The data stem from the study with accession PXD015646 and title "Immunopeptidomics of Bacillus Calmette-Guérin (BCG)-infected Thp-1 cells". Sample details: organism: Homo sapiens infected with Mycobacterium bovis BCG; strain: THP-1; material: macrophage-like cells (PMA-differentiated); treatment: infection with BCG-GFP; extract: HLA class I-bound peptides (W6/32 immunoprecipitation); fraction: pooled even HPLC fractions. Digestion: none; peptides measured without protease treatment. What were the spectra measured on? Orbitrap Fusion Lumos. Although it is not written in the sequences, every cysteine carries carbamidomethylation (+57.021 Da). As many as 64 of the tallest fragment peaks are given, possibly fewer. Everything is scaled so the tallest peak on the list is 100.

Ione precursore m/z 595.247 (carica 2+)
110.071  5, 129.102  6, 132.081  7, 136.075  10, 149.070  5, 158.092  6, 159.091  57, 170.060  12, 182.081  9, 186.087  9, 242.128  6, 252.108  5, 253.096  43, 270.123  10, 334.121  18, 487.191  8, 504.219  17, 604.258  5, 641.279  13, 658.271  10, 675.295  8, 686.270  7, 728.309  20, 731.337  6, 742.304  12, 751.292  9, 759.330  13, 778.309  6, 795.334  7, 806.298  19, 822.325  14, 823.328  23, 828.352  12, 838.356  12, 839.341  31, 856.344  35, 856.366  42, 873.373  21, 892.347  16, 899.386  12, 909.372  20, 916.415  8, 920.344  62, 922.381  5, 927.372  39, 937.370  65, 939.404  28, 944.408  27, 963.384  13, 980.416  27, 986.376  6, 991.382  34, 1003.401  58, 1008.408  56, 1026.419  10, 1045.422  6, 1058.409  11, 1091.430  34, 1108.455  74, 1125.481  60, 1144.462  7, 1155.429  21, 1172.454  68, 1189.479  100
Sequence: WM[Oxidation]QSHHNAY [near certain, 99%]
PTMs: oxidation on M2
Molecular formula: C52H68N16O15S
Calculated monoisotopic mass: 1188.4771 Da
Matched intensity: 60%
Backbone bonds with an ion: 8 of 8
Observed mass: 1188.479 Da
Annotated peaks:
110.071  5 imm H, 129.102  6 unassigned, 132.081  7 unassigned, 136.075  10 imm Y, 149.070  5 unassigned, 158.092  6 NA-CO internal, 159.091  57 imm W, 170.060  12 unassigned, 182.081  9 y1, 186.087  9 NA internal, 242.128  6 unassigned, 252.108  5 HN internal, 253.096  43 unassigned, 270.123  10 b2-CH4SO, 334.121  18 b2, 487.191  8 y4-NH3, 504.219  17 y4, 604.258  5 unassigned, 641.279  13 y5, 658.271  10 a5, 675.295  8 unassigned, 686.270  7 b5, 728.309  20 y6, 731.337  6 unassigned, 742.304  12 unassigned, 751.292  9 unassigned, 759.330  13 b6-CH4SO, 778.309  6 unassigned, 795.334  7 a6, 806.298  19 b6-NH3, 822.325  14 unassigned, 823.328  23 b6, 828.352  12 unassigned, 838.356  12 y7-H2O, 839.341  31 y7-NH3, 856.344  35 unassigned, 856.366  42 y7, 873.373  21 b7-CH4SO, 892.347  16 unassigned, 899.386  12 unassigned, 909.372  20 a7, 916.415  8 unassigned, 920.344  62 b7-NH3, 922.381  5 unassigned, 927.372  39 unassigned, 937.370  65 b7, 939.404  28 y8-CH4SO, 944.408  27 b8-CH4SO, 963.384  13 unassigned, 980.416  27 a8, 986.376  6 y8-NH3, 991.382  34 b8-NH3, 1003.401  58 y8, 1008.408  56 b8, 1026.419  10 unassigned, 1045.422  6 unassigned, 1058.409  11 unassigned, 1091.430  34 unassigned, 1108.455  74 unassigned, 1125.481  60 unassigned, 1144.462  7 unassigned, 1155.429  21 unassigned, 1172.454  68 unassigned, 1189.479  100 parent